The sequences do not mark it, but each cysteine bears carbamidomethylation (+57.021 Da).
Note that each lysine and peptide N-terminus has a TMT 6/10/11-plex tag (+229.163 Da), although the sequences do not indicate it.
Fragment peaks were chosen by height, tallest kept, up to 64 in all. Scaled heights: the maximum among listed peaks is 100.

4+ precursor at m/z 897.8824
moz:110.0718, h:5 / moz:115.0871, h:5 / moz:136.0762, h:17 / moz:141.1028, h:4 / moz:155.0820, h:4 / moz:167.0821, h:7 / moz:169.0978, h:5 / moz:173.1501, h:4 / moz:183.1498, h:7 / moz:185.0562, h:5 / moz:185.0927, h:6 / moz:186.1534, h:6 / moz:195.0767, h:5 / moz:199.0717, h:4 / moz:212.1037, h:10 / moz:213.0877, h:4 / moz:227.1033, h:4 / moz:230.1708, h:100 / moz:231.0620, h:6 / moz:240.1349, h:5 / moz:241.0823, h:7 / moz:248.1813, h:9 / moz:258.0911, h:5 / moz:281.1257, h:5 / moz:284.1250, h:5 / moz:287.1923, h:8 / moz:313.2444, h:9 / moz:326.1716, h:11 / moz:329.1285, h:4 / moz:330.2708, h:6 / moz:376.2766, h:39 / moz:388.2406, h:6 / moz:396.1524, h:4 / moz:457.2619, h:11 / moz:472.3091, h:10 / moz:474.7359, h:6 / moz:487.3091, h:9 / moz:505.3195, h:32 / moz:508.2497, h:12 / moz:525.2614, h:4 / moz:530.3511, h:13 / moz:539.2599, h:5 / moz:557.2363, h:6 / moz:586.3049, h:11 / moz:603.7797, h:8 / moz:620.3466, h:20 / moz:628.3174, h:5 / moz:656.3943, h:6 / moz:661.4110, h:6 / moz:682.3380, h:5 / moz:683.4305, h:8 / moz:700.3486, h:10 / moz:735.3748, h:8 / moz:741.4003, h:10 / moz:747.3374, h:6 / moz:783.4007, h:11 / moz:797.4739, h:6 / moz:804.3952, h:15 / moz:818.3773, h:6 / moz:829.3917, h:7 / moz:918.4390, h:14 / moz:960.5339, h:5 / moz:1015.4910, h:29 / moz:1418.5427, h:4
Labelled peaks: Imm-Y at 136.0762, DP-CO internal at 185.0927, PN internal at 212.1037, DP internal at 213.0877, cleaved tag at 230.1708, DD internal at 231.0620, b1 at 287.1923, PLD internal at 326.1716, y1 at 376.2766, b2 at 388.2406, b3-H3PO4 at 457.2619, NK internal at 472.3091, y2-H2O at 487.3091, y2 at 505.3195, y7-H3PO4^2 at 508.2497, y7^2 at 557.2363, b4-H3PO4 at 586.3049, y3 at 620.3466, KPLD internal at 683.4305, b5-H3PO4 at 700.3486, y4 at 735.3748, y5-H3PO4 at 804.3952, b6-H3PO4 at 829.3917, y6-H3PO4 at 918.4390, y7-H3PO4 at 1015.4910, b11-H3PO4 at 1418.5427
Candidate sequences:
* GTS(+79.97)ENEEDDDDYNKPLDPNS(+79.97)DDEK (confidence 95%)
PTMs: phosphorylation on S3 and phosphorylation on S20 | Calculated mass: 3587.4958 Da | Mass error: +1.3 ppm | Intensity explained: 65% | Bonds covered: 7 of 23 | Protein: Homeobox protein Nkx-6.1 (Nkx6-1, Q99MA9) | Protein positions: 316-339 | Organism: Mus musculus | Precursor neutral mass: 3587.500 Da | Residues the ladder does not order: S3-D17, P18-S20

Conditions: In terms of species, the sample is from Mus musculus. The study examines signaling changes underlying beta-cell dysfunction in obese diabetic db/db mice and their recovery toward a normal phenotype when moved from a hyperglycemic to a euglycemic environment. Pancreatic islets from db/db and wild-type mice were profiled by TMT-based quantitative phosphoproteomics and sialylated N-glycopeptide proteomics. Experimental condition: strain: C57BL/6J; material: pancreatic islets.